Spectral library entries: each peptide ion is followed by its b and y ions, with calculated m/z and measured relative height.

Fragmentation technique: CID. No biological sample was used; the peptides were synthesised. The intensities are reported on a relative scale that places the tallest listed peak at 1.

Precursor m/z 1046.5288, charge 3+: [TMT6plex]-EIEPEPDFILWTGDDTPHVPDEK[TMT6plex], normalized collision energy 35
1871.927,0.08 "b14"
1725.828,0.04 "y13"
1699.878,0.03 "b12"
1598.830,0.06 "b11"
1539.749,0.09 "y12"
1438.701,0.11 "y11"
1412.751,0.17 "b10"
1390.187,0.02 "y22²⁺"
1381.680,0.17 "y10"
1333.645,0.02 "y21²⁺"
1317.134,0.10 "b21²⁺"
1299.667,0.10 "b9"
1269.124,0.18 "y20²⁺"
1266.653,0.05 "y9"
1259.621,0.02 "b20²⁺"
1220.597,0.03 "y19²⁺"
1211.094,0.64 "b19²⁺"
1186.583,0.08 "b8"
1161.560,0.33 "b18²⁺"
1156.076,0.05 "y18²⁺"
1107.549,0.02 "y17²⁺"
1050.578,0.06 "y7"
976.502,0.05 "y15²⁺"
953.525,0.07 "y6"
924.488,0.03 "b6"
919.960,0.10 "y14²⁺"
863.418,0.08 "y13²⁺"
827.435,0.40 "b5"
816.466,0.11 "y5"
770.378,0.11 "y12²⁺"
719.854,0.07 "y11²⁺"
717.398,1.00 "y4"
698.392,0.02 "b4"
691.344,0.01 "y10²⁺"
633.830,0.05 "y9²⁺"
620.345,0.03 "y3"
601.339,0.22 "b3"
576.317,0.07 "y8²⁺"
525.793,0.10 "y7²⁺"
505.318,0.29 "y2"
477.266,0.03 "y6²⁺"
472.297,0.06 "b2"
376.276,0.14 "y1"
359.213,0.05 "b1"

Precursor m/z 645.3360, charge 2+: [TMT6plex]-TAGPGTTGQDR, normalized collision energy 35
1115.553,0.96 "b10"
1000.526,0.13 "b9"
959.454,0.61 "y10"
888.417,0.59 "y9"
872.468,0.14 "b8"
831.396,0.38 "y8"
815.446,0.24 "b7"
734.343,0.03 "y7"
714.398,0.17 "b6"
677.321,0.07 "y6"
613.351,1.00 "b5"
576.274,0.07 "y5"
556.329,0.04 "b4"
475.226,0.08 "y4"
459.276,0.46 "b3"
402.255,0.33 "b2"
331.218,0.31 "b1"
290.146,0.03 "y2"

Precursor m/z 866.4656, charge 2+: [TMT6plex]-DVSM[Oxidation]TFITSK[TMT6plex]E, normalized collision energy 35
1288.666,0.25 "y9"
1054.598,0.25 "y7"
953.551,0.50 "y6"
806.482,0.50 "y5"
792.939,1.00 "b10²⁺"
779.381,0.25 "b5"
693.398,0.75 "y4"
444.266,0.25 "b2"
345.197,0.50 "b1"

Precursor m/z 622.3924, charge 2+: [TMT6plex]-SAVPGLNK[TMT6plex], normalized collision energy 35
927.582,0.05 "y7"
868.509,0.02 "b7"
856.545,0.07 "y6"
757.477,1.00 "y5"
754.466,0.02 "b6"
660.424,0.04 "y4"
641.382,0.01 "b5"
603.403,0.04 "y3"
584.361,0.01 "b4"
490.319,0.06 "y2"
487.308,0.61 "b3"
388.239,0.35 "b2"
379.242,0.02 "y5²⁺"
376.276,0.05 "y1"
317.202,0.06 "b1"

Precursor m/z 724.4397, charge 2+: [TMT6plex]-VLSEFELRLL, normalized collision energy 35
1203.693,0.02 "b8"
1119.641,0.40 "y9"
1047.592,0.10 "b7"
1006.557,0.26 "y8"
934.508,1.00 "b6"
919.525,0.06 "y7"
805.466,0.18 "b5"
790.482,0.26 "y6"
658.397,0.71 "b4"
643.414,0.04 "y5"
602.350,0.70 "b8²⁺"
529.355,0.10 "b3"
514.371,0.86 "y4"
442.323,0.17 "b2"
401.287,0.07 "y3"
329.239,0.20 "b1"
245.186,0.02 "y2"

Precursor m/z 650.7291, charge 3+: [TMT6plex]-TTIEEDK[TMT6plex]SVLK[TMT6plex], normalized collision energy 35
1461.820,0.01 "b9"
1147.745,0.01 "y6"
1032.718,0.01 "y5"
918.462,0.47 "b6"
810.485,0.14 "y10²⁺"
803.435,0.09 "b5"
787.956,0.18 "b10²⁺"
759.961,0.03 "y9²⁺"
731.414,0.11 "b9²⁺"
703.419,0.05 "y8²⁺"
681.879,0.05 "b8²⁺"
675.460,0.05 "y4"
674.392,0.06 "b4"
638.363,0.21 "b7²⁺"
588.428,0.04 "y3"
574.376,0.12 "y6²⁺"
545.350,0.04 "b3"
516.863,1.00 "y5²⁺"
489.360,0.13 "y2"
432.266,0.11 "b2"
376.276,0.12 "y1"
331.218,0.05 "b1"

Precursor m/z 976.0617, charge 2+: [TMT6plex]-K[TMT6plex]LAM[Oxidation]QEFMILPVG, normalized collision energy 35
1679.963,0.06 "b10"
1566.879,0.03 "b9"
1453.795,0.01 "b8"
938.546,0.12 "b12²⁺"
918.585,0.01 "b4"
905.480,0.01 "y8"
889.011,0.04 "b11²⁺"
840.485,1.00 "b10²⁺"
783.943,0.62 "b9²⁺"
727.401,0.19 "b8²⁺"
661.881,0.05 "b7²⁺"
588.347,0.01 "b6²⁺"

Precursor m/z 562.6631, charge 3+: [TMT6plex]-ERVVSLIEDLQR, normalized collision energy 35
973.531,0.04 "y8"
913.567,0.03 "b6"
886.499,0.05 "y7"
800.483,0.01 "b5"
773.415,0.10 "y6"
756.435,0.23 "b11²⁺"
692.406,0.07 "b10²⁺"
664.388,0.04 "y11²⁺"
660.331,0.15 "y5"
635.864,1.00 "b9²⁺"
614.382,0.01 "b3"
586.338,0.03 "y10²⁺"
578.350,0.16 "b8²⁺"
536.803,0.04 "y9²⁺"
531.289,0.13 "y4"
515.314,0.03 "b2"
513.829,0.19 "b7²⁺"
457.287,0.12 "b6²⁺"
443.753,0.07 "y7²⁺"
416.262,0.58 "y3"
400.745,0.07 "b5²⁺"
387.211,0.03 "y6²⁺"
359.213,0.02 "b1"
357.229,0.02 "b4²⁺"
307.695,0.02 "b3²⁺"
303.178,0.01 "y2"
258.161,0.04 "b2²⁺"
175.119,0.06 "y1"

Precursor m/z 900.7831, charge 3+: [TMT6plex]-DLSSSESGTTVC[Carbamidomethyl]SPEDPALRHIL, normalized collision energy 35
1881.822,0.12 "b16"
1540.700,0.08 "b13"
1506.773,0.02 "y13"
1453.668,0.08 "b12"
1407.705,0.19 "y12"
1293.637,0.12 "b11"
1247.674,0.17 "y11"
1228.582,0.10 "b21²⁺"
1194.569,0.12 "b10"
1178.576,0.07 "y22²⁺"
1160.642,0.44 "y10"
1160.052,0.08 "b20²⁺"
1122.034,0.03 "y21²⁺"
1093.521,0.12 "b9"
1078.518,0.02 "y20²⁺"
1063.589,0.05 "y9"
992.473,0.08 "b8"
991.486,0.02 "y18²⁺"
935.452,0.10 "b7"
934.547,0.07 "y8"
926.965,0.05 "y17²⁺"
854.938,0.05 "y15²⁺"
848.420,0.24 "b6"
819.520,1.00 "y7"
804.414,0.07 "y14²⁺"
753.890,0.05 "y13²⁺"
722.467,0.07 "y6"
719.377,0.25 "b5"
704.356,0.03 "y12²⁺"
651.430,0.08 "y5"
632.345,0.05 "b4"
624.341,0.08 "y11²⁺"
580.825,0.17 "y10²⁺"
545.313,0.08 "b3"
538.346,0.12 "y4"
467.777,0.03 "y8²⁺"
458.281,0.05 "b2"
410.264,0.24 "y7²⁺"
345.197,0.24 "b1"

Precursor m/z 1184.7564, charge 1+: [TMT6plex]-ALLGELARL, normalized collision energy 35
1053.662,1.00 "b8"
897.561,0.76 "b7"
884.556,0.09 "y8"
826.524,0.82 "b6"
771.472,0.12 "y7"
713.440,0.89 "b5"
658.388,0.10 "y6"
601.367,0.02 "y5"
584.397,0.21 "b4"
527.375,0.43 "b3"
472.324,0.27 "y4"
414.291,0.26 "b2"
359.240,0.04 "y3"

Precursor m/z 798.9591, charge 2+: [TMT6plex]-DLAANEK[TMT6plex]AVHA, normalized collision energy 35
1370.804,0.15 "b9"
1271.736,0.07 "b8"
1252.721,0.08 "y10"
1200.699,0.04 "b7"
1139.637,0.08 "y9"
1068.600,0.09 "y8"
997.563,0.07 "y7"
883.520,0.04 "y6"
843.441,0.10 "b6"
754.477,0.93 "y5"
714.398,0.06 "b5"
685.906,1.00 "b9²⁺"
636.372,0.44 "b8²⁺"
626.864,0.06 "y10²⁺"
600.355,0.17 "b4"
529.318,0.10 "b3"
458.281,0.08 "b2"
397.219,0.02 "y4"
345.197,0.13 "b1"
326.182,0.02 "y3"
227.114,0.01 "y2"

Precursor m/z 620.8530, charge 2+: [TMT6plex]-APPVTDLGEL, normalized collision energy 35
1109.604,0.15 "b9"
980.561,0.46 "b8"
940.499,0.46 "y9"
923.540,1.00 "b7"
810.456,0.85 "b6"
695.429,0.38 "b5"
647.325,0.31 "y6"
594.381,0.69 "b4"
546.277,0.54 "y5"
431.250,0.15 "y4"
318.166,0.15 "y3"
301.207,0.46 "b1"
261.145,0.15 "y2"

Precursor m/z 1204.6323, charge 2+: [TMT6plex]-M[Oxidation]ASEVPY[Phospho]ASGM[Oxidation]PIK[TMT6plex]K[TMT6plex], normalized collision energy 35
1961.022,0.03 "y13"
1744.947,0.16 "y11"
1675.731,0.06 "b13"
1645.879,0.63 "y10"
1548.826,0.19 "y9"
1465.594,0.09 "b11"
1318.559,0.03 "b10"
1305.797,0.03 "y8"
1261.537,0.02 "b9"
1234.759,0.12 "y7"
1174.505,0.40 "b8"
1147.727,0.38 "y6"
1103.468,0.06 "b7"
1090.706,0.09 "y5"
1016.998,0.14 "b14²⁺"
943.670,0.46 "y4"
937.499,0.04 "y12²⁺"
872.977,0.03 "y11²⁺"
860.439,0.08 "b6"
846.618,0.04 "y3"
823.443,0.07 "y10²⁺"
774.917,0.05 "y9²⁺"
763.386,1.00 "b5"
733.534,0.25 "y2"
664.317,0.37 "b4"
653.402,0.02 "y8²⁺"
617.883,0.03 "y7²⁺"
535.275,0.05 "b3"
448.243,0.04 "b2"
377.206,0.03 "b1"
376.276,0.13 "y1"